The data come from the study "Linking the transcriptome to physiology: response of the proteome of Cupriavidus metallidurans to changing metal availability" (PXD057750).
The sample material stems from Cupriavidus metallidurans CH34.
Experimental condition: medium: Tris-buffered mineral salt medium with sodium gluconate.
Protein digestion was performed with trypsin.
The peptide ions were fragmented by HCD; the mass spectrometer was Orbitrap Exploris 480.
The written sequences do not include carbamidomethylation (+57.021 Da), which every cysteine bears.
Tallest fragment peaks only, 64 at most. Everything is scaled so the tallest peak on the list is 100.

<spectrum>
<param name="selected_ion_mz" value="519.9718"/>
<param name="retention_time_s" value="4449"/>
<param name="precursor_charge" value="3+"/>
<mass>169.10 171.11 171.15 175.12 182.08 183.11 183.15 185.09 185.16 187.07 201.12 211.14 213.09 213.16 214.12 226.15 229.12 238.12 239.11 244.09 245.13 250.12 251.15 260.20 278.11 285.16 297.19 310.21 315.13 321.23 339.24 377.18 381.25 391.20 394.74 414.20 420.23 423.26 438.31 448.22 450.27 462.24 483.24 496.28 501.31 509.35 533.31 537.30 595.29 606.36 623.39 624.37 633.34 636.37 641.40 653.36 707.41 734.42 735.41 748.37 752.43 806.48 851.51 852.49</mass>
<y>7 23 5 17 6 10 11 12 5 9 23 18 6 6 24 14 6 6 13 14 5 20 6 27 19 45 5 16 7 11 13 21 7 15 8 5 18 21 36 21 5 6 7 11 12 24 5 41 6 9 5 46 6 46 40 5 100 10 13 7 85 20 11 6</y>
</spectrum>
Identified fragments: 260.20 = y2 +LK, 423.26 = y3 +Y, 537.30 = y4 +N, 636.37 = y5 +V, 707.41 = y6 +A, 806.48 = y7 +V, 226.15 = b2 +KP, 339.24 = b3 +L, 438.31 = b4 +V, 509.35 = b5 +A, 624.37 = b6 +D, 752.43 = b7 +Q, 211.14 = b4-NH3²⁺, 606.36 = b6-H2O, 734.42 = b7-H2O, 735.41 = b7-NH3, 171.11 = internal VA, 185.16 = internal LV-CO, 187.07 = internal AD, 213.16 = internal LV, 214.12 = internal VN, 244.09 = internal DQ, 250.12 = internal NY-CO, 278.11 = internal NY, 285.16 = internal AVN, 310.21 = internal PLV, 315.13 = internal ADQ, 377.18 = internal VNY, 381.25 = internal PLVA, 391.20 = internal NYL, 414.20 = internal VADQ, 448.22 = internal AVNY, 496.28 = internal PLVAD
Top candidate: KPLVADQVAVNYLK, 99%
PTMs: none
Elemental formula: C72H120N18O20
Share of listed intensity explained: 73%
Protein match: Alkylhydroperoxidase AhpD core:Uncharacterized peroxidase-related protein (Rmet_0758, Q1LQD2)
Residues: 101-114